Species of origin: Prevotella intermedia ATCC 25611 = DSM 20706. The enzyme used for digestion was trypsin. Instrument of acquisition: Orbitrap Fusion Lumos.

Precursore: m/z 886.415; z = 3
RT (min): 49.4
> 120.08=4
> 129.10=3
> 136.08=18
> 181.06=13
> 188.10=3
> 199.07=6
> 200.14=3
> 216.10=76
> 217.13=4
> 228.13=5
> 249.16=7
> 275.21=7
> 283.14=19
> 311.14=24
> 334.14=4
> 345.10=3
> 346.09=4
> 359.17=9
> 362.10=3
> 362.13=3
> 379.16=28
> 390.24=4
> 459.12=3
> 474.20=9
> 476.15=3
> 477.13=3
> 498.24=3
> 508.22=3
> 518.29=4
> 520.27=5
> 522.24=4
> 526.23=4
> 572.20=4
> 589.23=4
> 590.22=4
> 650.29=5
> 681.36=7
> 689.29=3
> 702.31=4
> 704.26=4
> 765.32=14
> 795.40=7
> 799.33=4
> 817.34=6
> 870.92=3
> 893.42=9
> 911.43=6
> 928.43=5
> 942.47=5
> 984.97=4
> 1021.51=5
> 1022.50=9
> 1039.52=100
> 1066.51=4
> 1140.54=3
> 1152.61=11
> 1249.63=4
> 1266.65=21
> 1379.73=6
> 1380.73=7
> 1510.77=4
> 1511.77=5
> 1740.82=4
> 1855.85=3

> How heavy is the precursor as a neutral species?
Mass (neutral) 2656.223 Da, computed as (m/z − 1.00728) × 3.

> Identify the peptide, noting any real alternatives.
1. SQYFYIDN(deam)DMINIPFNYQDKK (confidence 0.95)

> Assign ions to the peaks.
immonium F = 120.08, y1-H2O = 129.10, immonium Y = 136.08, a2 = 188.10, b2-NH3 = 199.07, internal IN-CO = 200.14, b2 = 216.10, internal IN = 228.13, y2 = 275.21, internal YF-CO = 283.14, internal YF = 311.14, internal DN(deam)D = 346.09, internal MIN = 359.17, internal N(deam)DM = 362.10, b3-NH3 = 362.13, b3 = 379.16, y3 = 390.24, internal YFY = 474.20, internal DN(deam)DM = 477.13, a4 = 498.24, b4-H2O = 508.22, y4 = 518.29, y8 2+ = 520.27, internal PFNY = 522.24, b4 = 526.23, internal PFNYQ = 650.29, y5 = 681.36, b5 = 689.29, internal PFNYQD = 765.32, y6 = 795.40, y14 2+ = 870.92, y15 2+ = 928.43, y7 = 942.47, y16 2+ = 984.97, y8-H2O = 1021.51, y8-NH3 = 1022.50, y8 = 1039.52, y17 2+ = 1066.51, y9 = 1152.61, y10-NH3 = 1249.63, y10 = 1266.65, y11 = 1379.73, y11 M+1 = 1380.73, y12 = 1510.77, y12 M+1 = 1511.77, y14 = 1740.82, y15 = 1855.85

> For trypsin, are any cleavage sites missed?
Yes; the enzyme missed 1, after K20.

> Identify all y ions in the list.
y2, y3, y4, y5, y6, y7, y8, y9, y10, y11, y12, y14, y15, y16 and y17.

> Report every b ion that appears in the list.
b2, b3, b4 and b5.